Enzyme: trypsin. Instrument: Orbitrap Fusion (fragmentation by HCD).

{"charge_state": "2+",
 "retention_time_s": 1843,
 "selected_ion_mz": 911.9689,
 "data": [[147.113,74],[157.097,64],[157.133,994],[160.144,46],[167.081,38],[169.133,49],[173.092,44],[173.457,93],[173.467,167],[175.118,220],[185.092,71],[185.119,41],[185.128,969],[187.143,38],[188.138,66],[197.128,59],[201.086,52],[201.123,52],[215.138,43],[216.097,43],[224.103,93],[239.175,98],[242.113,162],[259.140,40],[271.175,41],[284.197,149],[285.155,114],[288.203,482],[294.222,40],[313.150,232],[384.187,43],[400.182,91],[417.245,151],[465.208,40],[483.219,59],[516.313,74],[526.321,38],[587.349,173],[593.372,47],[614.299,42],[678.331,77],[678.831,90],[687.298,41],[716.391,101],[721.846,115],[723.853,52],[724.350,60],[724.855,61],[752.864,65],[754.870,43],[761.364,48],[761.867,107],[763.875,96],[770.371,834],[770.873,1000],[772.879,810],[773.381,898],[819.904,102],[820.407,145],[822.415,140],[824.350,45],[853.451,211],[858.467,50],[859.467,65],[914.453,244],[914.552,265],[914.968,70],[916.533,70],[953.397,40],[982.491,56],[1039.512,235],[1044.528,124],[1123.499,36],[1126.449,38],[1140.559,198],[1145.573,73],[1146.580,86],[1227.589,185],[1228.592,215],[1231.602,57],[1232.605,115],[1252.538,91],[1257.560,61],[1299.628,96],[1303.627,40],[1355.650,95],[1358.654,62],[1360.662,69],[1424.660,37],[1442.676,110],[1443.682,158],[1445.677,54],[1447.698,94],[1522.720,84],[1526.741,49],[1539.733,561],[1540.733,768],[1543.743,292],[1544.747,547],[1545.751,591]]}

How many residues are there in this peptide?
It contains 18 residues.

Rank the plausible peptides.
* AIVPSGASTGEHEAVELR (0.99)

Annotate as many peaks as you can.
157.133 [a2], 175.118 [y1], 185.128 [b2], 216.097 [SGA internal], 224.103 [PSG-18 internal], 242.113 [PSG internal], 271.175 [y2-17], 284.197 [b3], 288.203 [y2], 313.150 [PSGA internal], 400.182 [PSGAS internal], 417.245 [y3], 516.313 [y4], 587.349 [y5], 614.299 [y11(2+)], 678.331 [y13(2+)], 678.831 [y13(2+) iso1], 716.391 [y6], 721.846 [y14(2+)], 761.364 [y15-18(2+)], 770.371 [y15(2+)], 770.873 [y15(2+) iso1], 819.904 [y16(2+)], 820.407 [y16(2+) iso1], 853.451 [y7], 982.491 [y8], 1039.512 [y9], 1140.559 [y10], 1227.589 [y11], 1228.592 [y11 iso1], 1355.650 [y13], 1424.660 [y14-18], 1442.676 [y14], 1443.682 [y14 iso1], 1522.720 [y15-17], 1539.733 [y15], 1540.733 [y15 iso1]